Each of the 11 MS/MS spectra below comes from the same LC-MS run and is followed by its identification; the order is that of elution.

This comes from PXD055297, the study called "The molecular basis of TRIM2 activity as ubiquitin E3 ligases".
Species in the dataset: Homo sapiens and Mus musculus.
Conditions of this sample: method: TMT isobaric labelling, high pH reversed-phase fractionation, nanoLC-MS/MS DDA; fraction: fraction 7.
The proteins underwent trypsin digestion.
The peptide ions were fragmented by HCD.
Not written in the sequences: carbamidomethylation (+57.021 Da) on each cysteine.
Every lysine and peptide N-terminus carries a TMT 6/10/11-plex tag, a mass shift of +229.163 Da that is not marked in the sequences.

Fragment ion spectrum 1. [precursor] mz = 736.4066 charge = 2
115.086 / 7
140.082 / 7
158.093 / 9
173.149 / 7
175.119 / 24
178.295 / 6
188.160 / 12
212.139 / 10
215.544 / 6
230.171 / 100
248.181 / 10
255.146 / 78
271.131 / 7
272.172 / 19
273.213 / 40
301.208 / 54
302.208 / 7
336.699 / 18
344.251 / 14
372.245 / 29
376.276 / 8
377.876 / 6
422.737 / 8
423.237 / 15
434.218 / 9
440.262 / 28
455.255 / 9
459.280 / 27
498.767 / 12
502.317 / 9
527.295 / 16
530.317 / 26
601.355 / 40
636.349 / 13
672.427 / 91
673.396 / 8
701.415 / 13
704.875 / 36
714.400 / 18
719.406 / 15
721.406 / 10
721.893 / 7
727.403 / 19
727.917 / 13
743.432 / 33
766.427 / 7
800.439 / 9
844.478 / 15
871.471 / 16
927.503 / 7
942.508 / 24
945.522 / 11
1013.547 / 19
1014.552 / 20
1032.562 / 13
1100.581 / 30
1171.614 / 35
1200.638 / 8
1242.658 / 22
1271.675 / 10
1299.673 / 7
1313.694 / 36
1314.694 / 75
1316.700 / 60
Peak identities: 175.12 is y1 | 272.17 is y2 | 440.26 is y4 | 527.30 is y5 | 800.44 is y8 | 871.47 is y9 | 942.51 is y10 | 1013.55 is y11 | 1100.58 is y12 | 1171.61 is y13 | 301.21 is b1 | 372.25 is b2 | 459.28 is b3 | 530.32 is b4 | 601.36 is b5 | 743.43 is b7 | 844.48 is b8 | 945.52 is b9 | 1032.56 is b10 | 1200.64 is b12 | 158.09 is y1-NH3 | 255.15 is y2-NH3 | 423.24 is y4-NH3 | 498.77 is y11-NH3 2+ | 927.50 is b9-H2O | 1014.55 is b10-H2O | 273.21 is a1 | 344.25 is a2 | 727.40 is p-H2O 2+ | 230.17 is tag ion
Top hit: AASAAAATTSPAPR, probability 99%
Calculated monoisotopic mass: 1470.7993 Da | Mass error: -0.5 ppm | Intensity explained: 57%

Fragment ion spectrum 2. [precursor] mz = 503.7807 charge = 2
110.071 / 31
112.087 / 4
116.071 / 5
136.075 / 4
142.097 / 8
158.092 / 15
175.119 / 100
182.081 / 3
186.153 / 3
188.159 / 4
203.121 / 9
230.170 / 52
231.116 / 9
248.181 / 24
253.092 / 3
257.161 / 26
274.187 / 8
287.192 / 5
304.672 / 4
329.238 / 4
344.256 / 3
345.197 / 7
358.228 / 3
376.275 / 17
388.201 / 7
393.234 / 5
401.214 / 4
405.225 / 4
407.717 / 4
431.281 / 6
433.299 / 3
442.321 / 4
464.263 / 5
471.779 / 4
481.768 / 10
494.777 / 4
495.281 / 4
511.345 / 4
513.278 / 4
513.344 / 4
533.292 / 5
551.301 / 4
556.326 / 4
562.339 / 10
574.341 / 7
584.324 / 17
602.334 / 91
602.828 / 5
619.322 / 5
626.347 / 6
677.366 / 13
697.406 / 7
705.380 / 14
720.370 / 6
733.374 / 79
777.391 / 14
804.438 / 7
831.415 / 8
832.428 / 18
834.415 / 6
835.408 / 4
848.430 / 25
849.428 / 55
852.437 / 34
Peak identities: 175.12 is y1 | 274.19 is y2 | 405.23 is y3 | 619.32 is y5 | 720.37 is y6 | 287.19 is b1 | 602.33 is b4 | 733.37 is b5 | 158.09 is y1-NH3 | 257.16 is y2-NH3 | 388.20 is y3-NH3 | 584.32 is b4-H2O | 574.34 is a4 | 705.38 is a5 | 494.78 is p-H2O 2+ | 203.12 is VM-CO internal | 231.12 is VM internal | 112.09 is imm. R-NH3 | 230.17 is tag ion | 495.28 is p-H2O 2+ isotope
Top hit: GTDVMVR, probability 90%
Calculated monoisotopic mass: 1005.5480 Da | Mass error: -1.1 ppm | Intensity explained: 54%

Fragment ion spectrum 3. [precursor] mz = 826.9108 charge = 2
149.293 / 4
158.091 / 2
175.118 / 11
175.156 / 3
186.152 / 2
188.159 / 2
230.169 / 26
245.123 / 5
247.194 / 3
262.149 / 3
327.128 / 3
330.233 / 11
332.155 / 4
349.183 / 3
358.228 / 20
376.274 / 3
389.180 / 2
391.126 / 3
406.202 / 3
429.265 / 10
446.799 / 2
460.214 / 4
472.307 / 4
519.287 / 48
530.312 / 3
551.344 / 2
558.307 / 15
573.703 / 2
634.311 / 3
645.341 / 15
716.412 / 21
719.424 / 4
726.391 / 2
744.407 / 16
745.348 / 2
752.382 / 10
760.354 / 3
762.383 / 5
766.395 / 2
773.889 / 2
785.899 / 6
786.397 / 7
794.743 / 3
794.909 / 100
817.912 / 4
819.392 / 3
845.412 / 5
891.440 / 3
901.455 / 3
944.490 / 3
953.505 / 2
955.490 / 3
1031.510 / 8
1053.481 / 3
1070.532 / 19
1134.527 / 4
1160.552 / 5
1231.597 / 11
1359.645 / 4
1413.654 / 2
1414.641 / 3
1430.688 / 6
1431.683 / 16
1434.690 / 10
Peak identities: 175.12 is y1 | 262.15 is y2 | 349.18 is y3 | 406.20 is y4 | 519.29 is y5 | 634.31 is y6 | 358.23 is b1 | 429.27 is b2 | 558.31 is b3 | 645.34 is b4 | 744.41 is b5 | 891.44 is b6 | 1134.53 is b8 | 158.09 is y1-NH3 | 245.12 is y2-NH3 | 332.16 is y3-NH3 | 389.18 is y4-NH3 | 745.35 is y7-NH3 | 845.41 is y8-CH4SO | 1031.51 is y10-CH4SO | 1160.55 is y11-CH4SO | 726.39 is b5-H2O | 1070.53 is b8-CH4SO | 330.23 is a1 | 530.31 is a3 | 716.41 is a5 | 794.91 is p-CH4SO 2+ | 817.91 is p-H2O 2+ | 391.13 is M[Oxidation]QD internal | 230.17 is tag ion
Top hit: QAESVM[Oxidation]QDLGSSR, probability 99%
Calculated monoisotopic mass: 1651.8038 Da | Mass error: +1.9 ppm | Intensity explained: 72%

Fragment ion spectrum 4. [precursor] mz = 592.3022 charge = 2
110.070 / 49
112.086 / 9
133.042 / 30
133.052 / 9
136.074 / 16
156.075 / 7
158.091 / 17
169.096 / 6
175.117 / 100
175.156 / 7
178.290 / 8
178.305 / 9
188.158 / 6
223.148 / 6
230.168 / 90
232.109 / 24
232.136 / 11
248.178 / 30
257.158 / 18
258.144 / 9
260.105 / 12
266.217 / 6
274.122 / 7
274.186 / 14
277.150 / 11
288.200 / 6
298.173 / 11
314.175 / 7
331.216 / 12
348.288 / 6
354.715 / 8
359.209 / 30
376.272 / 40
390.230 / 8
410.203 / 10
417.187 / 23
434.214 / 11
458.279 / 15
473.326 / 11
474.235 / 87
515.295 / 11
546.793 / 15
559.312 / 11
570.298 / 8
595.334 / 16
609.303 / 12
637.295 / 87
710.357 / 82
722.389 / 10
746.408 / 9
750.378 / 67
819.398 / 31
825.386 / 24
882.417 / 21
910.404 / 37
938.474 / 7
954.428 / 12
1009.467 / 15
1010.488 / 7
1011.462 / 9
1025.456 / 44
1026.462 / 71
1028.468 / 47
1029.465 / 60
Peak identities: 175.12 is y1 | 274.19 is y2 | 434.21 is y3 | 710.36 is y5 | 825.39 is y6 | 359.21 is b1 | 474.24 is b2 | 637.30 is b3 | 750.38 is b4 | 910.40 is b5 | 1009.47 is b6 | 158.09 is y1-NH3 | 257.16 is y2-NH3 | 417.19 is y3-NH3 | 331.22 is a1 | 609.30 is a3 | 722.39 is a4 | 882.42 is a5 | 232.11 is CV-CO internal | 260.11 is CV internal | 274.12 is IC internal | 277.15 is YI internal | 112.09 is imm. R-NH3 | 133.04 is imm. C(cam) | 136.07 is imm. Y | 230.17 is tag ion
Top hit: EDYICVR, probability 99%
Calculated monoisotopic mass: 1182.5906 Da | Mass error: -0.6 ppm | Intensity explained: 57%

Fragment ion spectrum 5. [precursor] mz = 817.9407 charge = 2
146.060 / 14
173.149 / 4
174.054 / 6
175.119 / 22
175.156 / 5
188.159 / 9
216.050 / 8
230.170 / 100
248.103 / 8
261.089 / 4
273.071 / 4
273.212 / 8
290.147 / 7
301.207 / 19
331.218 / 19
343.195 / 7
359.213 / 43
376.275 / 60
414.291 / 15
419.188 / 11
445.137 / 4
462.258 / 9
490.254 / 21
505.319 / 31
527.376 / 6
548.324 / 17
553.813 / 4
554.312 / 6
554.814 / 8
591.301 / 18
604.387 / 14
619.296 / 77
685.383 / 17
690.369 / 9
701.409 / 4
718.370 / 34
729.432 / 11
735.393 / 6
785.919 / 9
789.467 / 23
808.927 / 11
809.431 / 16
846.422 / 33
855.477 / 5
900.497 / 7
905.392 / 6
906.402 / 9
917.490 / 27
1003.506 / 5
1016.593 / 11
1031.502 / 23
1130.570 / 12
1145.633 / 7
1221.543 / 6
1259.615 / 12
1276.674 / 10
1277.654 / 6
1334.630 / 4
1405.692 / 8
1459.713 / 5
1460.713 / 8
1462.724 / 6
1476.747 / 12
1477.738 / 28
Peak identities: 376.28 is y1 | 505.32 is y2 | 604.39 is y3 | 789.47 is y5 | 1016.59 is y7 | 1145.63 is y8 | 1276.67 is y9 | 359.21 is b1 | 490.25 is b2 | 619.30 is b3 | 718.37 is b4 | 846.42 is b5 | 1031.50 is b7 | 1130.57 is b8 | 1259.62 is b9 | 701.41 is y4-NH3 | 900.50 is y6-NH3 | 331.22 is a1 | 462.26 is a2 | 591.30 is a3 | 690.37 is a4 | 1003.51 is a7 | 809.43 is p-NH3 2+ | 261.09 is ME internal | 230.17 is tag ion
Top hit: EMEVQANVEK, probability 99%
Calculated monoisotopic mass: 1633.8751 Da | Mass error: -5.0 ppm | Intensity explained: 62%

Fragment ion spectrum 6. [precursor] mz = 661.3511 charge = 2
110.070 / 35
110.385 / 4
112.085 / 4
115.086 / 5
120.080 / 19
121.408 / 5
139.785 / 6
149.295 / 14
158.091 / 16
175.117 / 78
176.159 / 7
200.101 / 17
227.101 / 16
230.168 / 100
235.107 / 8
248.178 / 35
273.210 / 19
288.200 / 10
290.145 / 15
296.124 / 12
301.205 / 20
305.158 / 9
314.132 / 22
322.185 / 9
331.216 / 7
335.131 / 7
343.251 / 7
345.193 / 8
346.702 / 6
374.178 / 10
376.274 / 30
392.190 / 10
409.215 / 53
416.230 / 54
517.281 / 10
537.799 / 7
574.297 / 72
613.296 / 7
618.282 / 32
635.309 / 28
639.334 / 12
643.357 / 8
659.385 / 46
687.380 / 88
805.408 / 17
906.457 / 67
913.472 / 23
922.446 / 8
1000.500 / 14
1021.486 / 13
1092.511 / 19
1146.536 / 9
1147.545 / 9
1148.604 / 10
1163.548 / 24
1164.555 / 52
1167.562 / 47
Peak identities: 175.12 is y1 | 322.19 is y2 | 409.22 is y3 | 635.31 is y5 | 805.41 is y7 | 906.46 is y8 | 1021.49 is y9 | 301.21 is b1 | 416.23 is b2 | 517.28 is b3 | 574.30 is b4 | 687.38 is b5 | 913.47 is b7 | 1000.50 is b8 | 158.09 is y1-NH3 | 305.16 is y2-NH3 | 392.19 is y3-NH3 | 618.28 is y5-NH3 | 273.21 is a1 | 659.39 is a5 | 227.10 is PE internal | 235.11 is SF internal | 314.13 is PES internal | 112.09 is imm. R-NH3 | 120.08 is imm. F | 230.17 is tag ion
Top hit: ADTGIPESFR, probability 99%
Calculated monoisotopic mass: 1320.6877 Da | Mass error: -0.0 ppm | Intensity explained: 65% | Protein's organism: Mus musculus

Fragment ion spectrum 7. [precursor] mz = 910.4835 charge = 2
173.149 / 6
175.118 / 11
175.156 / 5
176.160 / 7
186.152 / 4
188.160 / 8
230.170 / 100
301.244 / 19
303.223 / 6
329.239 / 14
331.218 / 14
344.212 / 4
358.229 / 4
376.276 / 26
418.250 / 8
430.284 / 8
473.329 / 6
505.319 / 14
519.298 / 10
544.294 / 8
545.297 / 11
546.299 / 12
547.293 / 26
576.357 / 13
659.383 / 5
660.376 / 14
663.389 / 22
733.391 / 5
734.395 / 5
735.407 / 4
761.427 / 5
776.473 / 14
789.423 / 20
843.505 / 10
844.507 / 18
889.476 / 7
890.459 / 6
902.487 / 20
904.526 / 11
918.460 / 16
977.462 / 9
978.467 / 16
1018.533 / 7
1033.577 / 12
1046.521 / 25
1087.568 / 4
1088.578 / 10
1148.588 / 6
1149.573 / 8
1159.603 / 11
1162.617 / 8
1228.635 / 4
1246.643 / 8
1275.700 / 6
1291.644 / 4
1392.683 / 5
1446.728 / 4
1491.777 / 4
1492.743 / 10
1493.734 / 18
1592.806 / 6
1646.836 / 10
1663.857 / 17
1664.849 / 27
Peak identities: 175.12 is y1 | 843.51 is y8 | 1087.57 is y10 | 544.29 is y10 2+ | 329.24 is b1 | 430.28 is b2 | 733.39 is b5 | 977.46 is b7 | 301.24 is a1 | 230.17 is tag ion
Top hit: VTTSDEDIGINAISR, probability 90%
Calculated monoisotopic mass: 1818.9526 Da | Mass error: -0.1 ppm | Intensity explained: 24%

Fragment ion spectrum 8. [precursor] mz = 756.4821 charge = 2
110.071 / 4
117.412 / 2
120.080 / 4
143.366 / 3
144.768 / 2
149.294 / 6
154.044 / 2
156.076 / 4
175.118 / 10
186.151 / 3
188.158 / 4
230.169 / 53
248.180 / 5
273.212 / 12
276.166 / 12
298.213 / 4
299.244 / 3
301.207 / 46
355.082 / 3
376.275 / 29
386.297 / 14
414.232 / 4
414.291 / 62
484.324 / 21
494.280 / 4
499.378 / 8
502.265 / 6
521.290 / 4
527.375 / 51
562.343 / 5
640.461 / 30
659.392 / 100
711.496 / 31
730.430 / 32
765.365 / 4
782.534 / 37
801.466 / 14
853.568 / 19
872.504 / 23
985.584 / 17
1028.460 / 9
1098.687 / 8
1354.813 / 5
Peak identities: 376.28 is y1 | 562.34 is y3 | 659.39 is y4 | 730.43 is y5 | 801.47 is y6 | 872.50 is y7 | 985.58 is y8 | 301.21 is b1 | 414.29 is b2 | 527.38 is b3 | 640.46 is b4 | 711.50 is b5 | 782.53 is b6 | 853.57 is b7 | 273.21 is a1 | 386.30 is a2 | 499.38 is a3 | 298.21 is ILA internal | 230.17 is tag ion
Top hit: AIILAAAPGEK, probability 99%
Calculated monoisotopic mass: 1510.9489 Da | Mass error: +0.5 ppm | Intensity explained: 82%

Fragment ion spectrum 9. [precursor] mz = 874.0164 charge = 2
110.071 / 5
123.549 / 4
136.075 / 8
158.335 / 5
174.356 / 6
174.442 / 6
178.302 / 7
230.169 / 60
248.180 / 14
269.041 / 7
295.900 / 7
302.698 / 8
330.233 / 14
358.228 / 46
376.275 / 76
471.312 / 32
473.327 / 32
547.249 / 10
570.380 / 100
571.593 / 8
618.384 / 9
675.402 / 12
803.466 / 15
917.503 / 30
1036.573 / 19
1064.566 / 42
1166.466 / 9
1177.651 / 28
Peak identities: 376.28 is y1 | 473.33 is y2 | 570.38 is y3 | 358.23 is b1 | 471.31 is b2 | 618.38 is b3 | 675.40 is b4 | 803.47 is b5 | 917.50 is b6 | 1064.57 is b7 | 1177.65 is b8 | 330.23 is a1 | 1036.57 is a7 | 230.17 is tag ion
Top hit: QIFGQNFIPPK, probability 99%
Calculated monoisotopic mass: 1746.0234 Da | Mass error: -3.0 ppm | Intensity explained: 83%

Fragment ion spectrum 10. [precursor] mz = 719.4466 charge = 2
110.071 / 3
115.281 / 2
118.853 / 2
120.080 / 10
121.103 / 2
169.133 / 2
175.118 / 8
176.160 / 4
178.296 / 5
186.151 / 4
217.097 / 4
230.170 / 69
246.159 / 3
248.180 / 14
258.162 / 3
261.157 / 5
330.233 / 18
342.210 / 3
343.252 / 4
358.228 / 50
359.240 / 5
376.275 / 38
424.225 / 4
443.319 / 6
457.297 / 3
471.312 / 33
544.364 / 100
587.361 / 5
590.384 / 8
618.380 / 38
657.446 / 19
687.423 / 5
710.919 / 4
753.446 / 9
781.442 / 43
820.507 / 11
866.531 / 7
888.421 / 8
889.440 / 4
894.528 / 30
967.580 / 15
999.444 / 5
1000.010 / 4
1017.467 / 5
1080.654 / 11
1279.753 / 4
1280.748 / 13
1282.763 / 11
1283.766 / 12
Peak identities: 376.28 is y1 | 544.36 is y3 | 657.45 is y4 | 820.51 is y5 | 967.58 is y6 | 1080.65 is y7 | 358.23 is b1 | 471.31 is b2 | 618.38 is b3 | 781.44 is b4 | 894.53 is b5 | 330.23 is a1 | 443.32 is a2 | 590.38 is a3 | 753.45 is a4 | 866.53 is a5 | 261.16 is LF internal | 424.23 is LFY internal | 120.08 is imm. F | 230.17 is tag ion
Top hit: QLFYLPAK, probability 99%
Calculated monoisotopic mass: 1436.8797 Da | Mass error: -0.7 ppm | Intensity explained: 78%

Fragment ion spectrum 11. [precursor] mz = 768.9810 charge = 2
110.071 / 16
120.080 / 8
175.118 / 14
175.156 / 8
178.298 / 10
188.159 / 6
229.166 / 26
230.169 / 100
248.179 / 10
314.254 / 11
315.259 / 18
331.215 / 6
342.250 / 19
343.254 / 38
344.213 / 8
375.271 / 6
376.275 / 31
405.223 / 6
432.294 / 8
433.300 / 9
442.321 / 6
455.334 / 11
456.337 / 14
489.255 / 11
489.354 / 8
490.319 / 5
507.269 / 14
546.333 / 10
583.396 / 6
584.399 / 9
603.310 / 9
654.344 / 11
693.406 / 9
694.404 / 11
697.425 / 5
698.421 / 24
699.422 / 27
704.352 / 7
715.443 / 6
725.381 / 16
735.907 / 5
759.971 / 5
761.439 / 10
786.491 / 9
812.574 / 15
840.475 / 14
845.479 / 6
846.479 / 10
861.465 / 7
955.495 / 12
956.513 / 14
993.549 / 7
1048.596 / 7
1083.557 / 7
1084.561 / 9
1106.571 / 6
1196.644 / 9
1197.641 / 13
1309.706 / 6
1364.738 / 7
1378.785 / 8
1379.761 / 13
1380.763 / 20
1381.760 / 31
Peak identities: 376.28 is y1 | 489.35 is y2 | 812.57 is y5 | 442.32 is y6 2+ | 344.21 is b1 | 507.27 is b2 | 654.34 is b3 | 725.38 is b4 | 1048.60 is b7 | 759.97 is p-H2O 2+ | 120.08 is imm. F | 230.17 is tag ion
Top hit: NYFAPLLLK, probability 98%
Calculated monoisotopic mass: 1535.9481 Da | Mass error: -0.4 ppm | Intensity explained: 28% | Protein's organism: Mus musculus